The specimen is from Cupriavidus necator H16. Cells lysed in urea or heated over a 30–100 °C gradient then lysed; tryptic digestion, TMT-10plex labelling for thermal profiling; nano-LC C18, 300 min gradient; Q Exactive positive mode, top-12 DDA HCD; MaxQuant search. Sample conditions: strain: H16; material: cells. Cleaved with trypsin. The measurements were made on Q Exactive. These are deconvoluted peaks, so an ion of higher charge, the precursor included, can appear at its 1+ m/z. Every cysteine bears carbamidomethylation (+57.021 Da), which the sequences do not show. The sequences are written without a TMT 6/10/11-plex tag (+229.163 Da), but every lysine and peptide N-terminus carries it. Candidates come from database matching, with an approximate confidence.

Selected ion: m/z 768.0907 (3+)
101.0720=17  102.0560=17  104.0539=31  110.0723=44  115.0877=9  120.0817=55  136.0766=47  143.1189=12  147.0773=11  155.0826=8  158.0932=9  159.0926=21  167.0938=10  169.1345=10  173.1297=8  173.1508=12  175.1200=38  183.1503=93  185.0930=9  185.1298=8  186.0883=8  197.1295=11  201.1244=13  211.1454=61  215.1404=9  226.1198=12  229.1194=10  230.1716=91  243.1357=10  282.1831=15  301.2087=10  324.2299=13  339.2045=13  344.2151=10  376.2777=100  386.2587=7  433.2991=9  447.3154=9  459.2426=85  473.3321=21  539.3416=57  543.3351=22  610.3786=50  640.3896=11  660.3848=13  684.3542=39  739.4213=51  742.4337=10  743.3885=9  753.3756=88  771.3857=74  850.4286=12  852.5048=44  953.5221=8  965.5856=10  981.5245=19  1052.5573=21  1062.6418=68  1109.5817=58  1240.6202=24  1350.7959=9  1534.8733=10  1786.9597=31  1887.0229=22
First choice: NDPQSPIAGMPILEAYK (99%)
Mods: only the fixed ones
Explained intensity: 73%
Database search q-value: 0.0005
Stretches of unproven order: P3-Q4, P6-I7
Fragment annotation:
ion	m/z
y1	376.2777
y2	539.3416
y3	610.3786
y4	739.4213
y5	852.5048
y6	965.5856
y7	1062.6418
b1	344.2151
b2	459.2426
b4	684.3542
b5	771.3857
b7	981.5245
b8	1052.5573
b9	1109.5817
b10	1240.6202
b5-H2O	753.3756
b6-H2O	850.4286
a5	743.3885
a7	953.5221
internal PI-CO	183.1503
internal SP	185.0930
internal IA	185.1298
internal PI	211.1454
internal LE-CO	215.1404
internal PQ	226.1198
internal LE	243.1357
internal PIA	282.1831
internal PIL	324.2299
internal PIAG	339.2045
immonium Q	101.0720
immonium E	102.0560
immonium M	104.0539
immonium Y	136.0766
whole tag	230.1716